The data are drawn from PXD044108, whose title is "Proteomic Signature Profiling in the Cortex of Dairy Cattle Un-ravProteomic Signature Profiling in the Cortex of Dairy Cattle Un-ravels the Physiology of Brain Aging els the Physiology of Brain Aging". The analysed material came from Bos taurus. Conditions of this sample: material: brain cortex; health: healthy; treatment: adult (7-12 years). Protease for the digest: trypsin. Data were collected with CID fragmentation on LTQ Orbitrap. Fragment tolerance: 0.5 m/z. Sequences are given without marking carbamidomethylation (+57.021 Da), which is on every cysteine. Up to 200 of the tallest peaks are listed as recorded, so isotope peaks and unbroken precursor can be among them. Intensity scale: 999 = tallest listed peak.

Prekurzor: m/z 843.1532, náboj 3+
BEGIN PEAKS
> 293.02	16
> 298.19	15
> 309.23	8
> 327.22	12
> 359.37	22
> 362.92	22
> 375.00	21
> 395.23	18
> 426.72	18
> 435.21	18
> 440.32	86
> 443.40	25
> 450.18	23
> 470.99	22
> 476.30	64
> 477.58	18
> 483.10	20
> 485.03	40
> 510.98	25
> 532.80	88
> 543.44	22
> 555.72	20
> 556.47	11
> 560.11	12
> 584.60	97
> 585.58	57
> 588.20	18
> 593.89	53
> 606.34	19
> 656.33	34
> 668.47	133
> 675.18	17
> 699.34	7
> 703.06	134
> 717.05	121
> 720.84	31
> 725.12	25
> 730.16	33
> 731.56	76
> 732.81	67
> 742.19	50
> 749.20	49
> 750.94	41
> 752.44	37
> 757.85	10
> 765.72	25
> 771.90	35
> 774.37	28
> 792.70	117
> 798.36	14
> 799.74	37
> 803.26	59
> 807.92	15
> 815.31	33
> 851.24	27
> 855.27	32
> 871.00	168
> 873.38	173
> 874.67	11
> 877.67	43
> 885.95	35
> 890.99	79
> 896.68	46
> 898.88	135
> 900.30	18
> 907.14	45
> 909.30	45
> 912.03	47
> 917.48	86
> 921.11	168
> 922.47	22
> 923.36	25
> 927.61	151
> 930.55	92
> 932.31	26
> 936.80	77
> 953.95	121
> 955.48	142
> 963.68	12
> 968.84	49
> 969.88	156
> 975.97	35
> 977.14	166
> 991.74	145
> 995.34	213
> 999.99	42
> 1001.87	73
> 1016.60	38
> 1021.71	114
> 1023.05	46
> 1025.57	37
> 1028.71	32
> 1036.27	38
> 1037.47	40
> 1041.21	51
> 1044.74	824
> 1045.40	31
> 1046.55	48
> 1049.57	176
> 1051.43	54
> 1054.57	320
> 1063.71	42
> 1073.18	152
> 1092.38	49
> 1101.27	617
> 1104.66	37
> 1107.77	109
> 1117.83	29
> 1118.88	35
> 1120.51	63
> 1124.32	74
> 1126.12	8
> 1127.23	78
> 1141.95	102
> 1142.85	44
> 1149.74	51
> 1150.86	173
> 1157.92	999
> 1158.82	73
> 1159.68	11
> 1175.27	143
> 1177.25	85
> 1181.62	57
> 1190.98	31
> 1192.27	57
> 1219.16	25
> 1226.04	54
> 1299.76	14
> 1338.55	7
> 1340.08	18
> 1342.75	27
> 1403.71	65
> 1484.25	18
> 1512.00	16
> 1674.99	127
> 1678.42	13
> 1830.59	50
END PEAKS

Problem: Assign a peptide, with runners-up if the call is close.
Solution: NVLIVEDIIDTGKTMQTLLALVK
Est. probability: 99%
Close rivals: none

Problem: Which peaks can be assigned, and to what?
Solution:
y_3: 359.37
b_4: 440.32
y_5: 543.44
y_6: 656.33
b_6: 668.47
y_16^2+: 873.38
b_16^2+: 885.95
b_8: 896.68
b_17-H2O^2+: 927.61
y_17^2+: 930.55
y_18^2+: 995.34
y_9: 1016.60
y_19^2+: 1044.74
b_19^2+: 1049.57
y_20^2+: 1101.27
y_10: 1117.83
b_21^2+: 1141.95
y_21^2+: 1157.92
y_13: 1403.71

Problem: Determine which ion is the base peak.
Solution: Assignment for m/z 1157.92: y_21^2+, i.e. the last 21 residues (LIVEDIIDTGKTMQTLLALVK), charge 2+.

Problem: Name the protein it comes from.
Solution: Hypoxanthine-guanine phosphoribosyltransferase (HPRT1, Q3SZ18), residues 129 to 151 (other genes whose proteins hold it: 1).